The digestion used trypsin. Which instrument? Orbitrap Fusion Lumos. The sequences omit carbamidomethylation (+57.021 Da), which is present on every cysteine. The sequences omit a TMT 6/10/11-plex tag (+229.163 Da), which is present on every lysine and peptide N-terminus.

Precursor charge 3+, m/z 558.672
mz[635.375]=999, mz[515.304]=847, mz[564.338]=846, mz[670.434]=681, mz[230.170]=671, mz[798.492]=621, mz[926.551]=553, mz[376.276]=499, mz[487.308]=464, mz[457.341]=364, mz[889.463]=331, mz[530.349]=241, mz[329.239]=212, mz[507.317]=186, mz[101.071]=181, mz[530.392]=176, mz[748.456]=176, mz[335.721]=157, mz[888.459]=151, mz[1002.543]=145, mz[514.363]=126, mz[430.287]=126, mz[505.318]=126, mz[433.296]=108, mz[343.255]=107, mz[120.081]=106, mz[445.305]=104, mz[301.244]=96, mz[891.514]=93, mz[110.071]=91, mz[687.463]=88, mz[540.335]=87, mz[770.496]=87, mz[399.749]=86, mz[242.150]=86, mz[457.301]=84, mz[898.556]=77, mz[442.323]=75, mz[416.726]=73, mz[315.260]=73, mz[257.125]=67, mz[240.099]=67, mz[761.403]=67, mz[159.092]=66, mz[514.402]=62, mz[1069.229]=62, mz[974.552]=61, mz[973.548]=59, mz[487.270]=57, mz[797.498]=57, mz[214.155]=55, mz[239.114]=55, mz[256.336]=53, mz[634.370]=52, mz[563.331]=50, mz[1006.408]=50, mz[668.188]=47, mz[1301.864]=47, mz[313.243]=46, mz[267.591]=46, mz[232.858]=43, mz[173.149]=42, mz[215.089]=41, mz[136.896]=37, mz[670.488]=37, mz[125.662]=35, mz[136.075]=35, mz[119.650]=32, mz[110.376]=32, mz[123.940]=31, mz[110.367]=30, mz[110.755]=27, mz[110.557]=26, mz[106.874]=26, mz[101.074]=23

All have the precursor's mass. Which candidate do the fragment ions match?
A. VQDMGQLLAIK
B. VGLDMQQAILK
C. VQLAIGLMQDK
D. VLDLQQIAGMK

VLDLQQIAGMK (D). b and y ions matched: 4 for A, 2 for B, 3 for C and 10 for D.

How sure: very strong
Labelled peaks:
635.375  y(4)
564.338  y(3)
670.434  b(4)
230.170  tag ion
798.492  b(5)
926.551  b(6)
376.276  y(1)
329.239  b(1)
507.317  y(2)
101.071  immonium Q
748.456  y(5)
301.244  a(1)
770.496  a(5)
242.150  LQ internal
898.556  a(6)
442.323  b(2)
257.125  QQ internal
214.155  LQ-28 internal